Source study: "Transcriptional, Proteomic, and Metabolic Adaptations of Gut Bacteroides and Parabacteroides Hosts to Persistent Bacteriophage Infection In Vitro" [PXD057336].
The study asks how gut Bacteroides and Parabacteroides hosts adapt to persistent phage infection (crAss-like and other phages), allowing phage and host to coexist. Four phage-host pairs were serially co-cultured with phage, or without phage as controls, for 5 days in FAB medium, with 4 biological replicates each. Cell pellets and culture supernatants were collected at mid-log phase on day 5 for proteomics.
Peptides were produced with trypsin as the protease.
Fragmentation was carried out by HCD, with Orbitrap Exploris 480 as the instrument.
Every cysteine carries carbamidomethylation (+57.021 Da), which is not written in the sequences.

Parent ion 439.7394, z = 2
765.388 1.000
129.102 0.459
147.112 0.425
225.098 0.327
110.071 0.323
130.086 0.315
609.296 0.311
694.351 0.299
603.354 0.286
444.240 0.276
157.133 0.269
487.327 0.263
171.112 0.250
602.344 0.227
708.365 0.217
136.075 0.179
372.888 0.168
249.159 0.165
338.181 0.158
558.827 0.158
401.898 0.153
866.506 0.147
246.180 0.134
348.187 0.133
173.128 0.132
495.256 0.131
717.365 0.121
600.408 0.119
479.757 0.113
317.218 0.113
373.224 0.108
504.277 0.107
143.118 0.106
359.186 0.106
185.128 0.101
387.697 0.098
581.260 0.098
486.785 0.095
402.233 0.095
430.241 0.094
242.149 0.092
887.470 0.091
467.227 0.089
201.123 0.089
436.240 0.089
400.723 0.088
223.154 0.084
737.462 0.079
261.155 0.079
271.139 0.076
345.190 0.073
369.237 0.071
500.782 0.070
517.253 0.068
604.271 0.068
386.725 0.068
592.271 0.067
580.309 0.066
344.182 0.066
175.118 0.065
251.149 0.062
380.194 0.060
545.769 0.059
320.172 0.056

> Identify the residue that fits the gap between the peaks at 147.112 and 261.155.
The match is asparagine (N): gap 114.043, residue mass 114.043.

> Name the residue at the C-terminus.
Lysine, i.e. K.

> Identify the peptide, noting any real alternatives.
- IGVNFSNK [confident, 99%]

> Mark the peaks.
y(1) at 147.112; y(2) at 261.155; y(3) at 348.187; y(4) at 495.256; y(5) at 609.296; y(6) at 708.365; y(7) at 765.388; b(2) at 171.112; y(1)-H2O at 129.102; y(1)-NH3 at 130.086; y(5)-NH3 at 592.271; a(2) at 143.118; internal GVN at 271.139
Further peaks fit a co-eluting peptide: ISHIEHLGIAVK, charge 3, m/z 439.59; its peaks: b(2) at 201.123; y(2) at 246.180; y(3) at 317.218; b(3) at 338.181; b(5) at 580.309; y(6) at 600.408; b(6) at 717.365; y(7) at 737.462; y(8) at 866.506; b(8) at 887.470